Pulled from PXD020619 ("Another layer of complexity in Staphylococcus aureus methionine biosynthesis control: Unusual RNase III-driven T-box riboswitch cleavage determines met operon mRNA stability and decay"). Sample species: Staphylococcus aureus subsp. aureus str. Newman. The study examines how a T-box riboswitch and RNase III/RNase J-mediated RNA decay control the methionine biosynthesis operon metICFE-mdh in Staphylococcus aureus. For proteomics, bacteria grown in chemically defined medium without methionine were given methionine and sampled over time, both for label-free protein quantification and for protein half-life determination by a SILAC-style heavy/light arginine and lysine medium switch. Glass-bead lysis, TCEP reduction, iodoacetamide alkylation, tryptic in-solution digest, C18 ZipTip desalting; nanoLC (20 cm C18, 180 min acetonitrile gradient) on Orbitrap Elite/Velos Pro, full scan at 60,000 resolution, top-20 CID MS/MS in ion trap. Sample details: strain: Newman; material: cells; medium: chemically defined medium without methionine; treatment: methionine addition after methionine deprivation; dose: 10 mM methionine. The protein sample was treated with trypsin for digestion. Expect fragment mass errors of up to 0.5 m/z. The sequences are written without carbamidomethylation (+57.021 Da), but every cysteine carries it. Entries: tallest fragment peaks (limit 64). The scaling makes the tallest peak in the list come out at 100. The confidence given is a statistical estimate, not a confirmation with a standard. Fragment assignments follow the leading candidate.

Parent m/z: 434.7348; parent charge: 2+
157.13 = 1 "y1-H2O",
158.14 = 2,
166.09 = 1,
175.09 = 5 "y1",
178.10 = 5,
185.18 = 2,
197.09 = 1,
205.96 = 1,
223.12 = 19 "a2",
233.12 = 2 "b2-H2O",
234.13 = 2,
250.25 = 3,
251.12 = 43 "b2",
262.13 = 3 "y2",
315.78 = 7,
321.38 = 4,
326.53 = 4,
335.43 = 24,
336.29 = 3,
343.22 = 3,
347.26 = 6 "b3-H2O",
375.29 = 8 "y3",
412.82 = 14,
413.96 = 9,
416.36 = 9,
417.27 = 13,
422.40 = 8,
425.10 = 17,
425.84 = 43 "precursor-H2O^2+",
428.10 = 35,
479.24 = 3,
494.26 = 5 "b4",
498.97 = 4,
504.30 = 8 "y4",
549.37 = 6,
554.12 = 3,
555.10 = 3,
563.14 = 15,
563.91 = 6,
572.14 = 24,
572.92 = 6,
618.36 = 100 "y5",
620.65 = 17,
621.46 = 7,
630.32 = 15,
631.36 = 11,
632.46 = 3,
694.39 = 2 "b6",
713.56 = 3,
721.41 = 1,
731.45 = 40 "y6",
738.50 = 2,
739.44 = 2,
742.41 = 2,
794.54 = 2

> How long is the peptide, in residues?
The peptide has 7 residues.

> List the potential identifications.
{"HLNEISR": 0.99}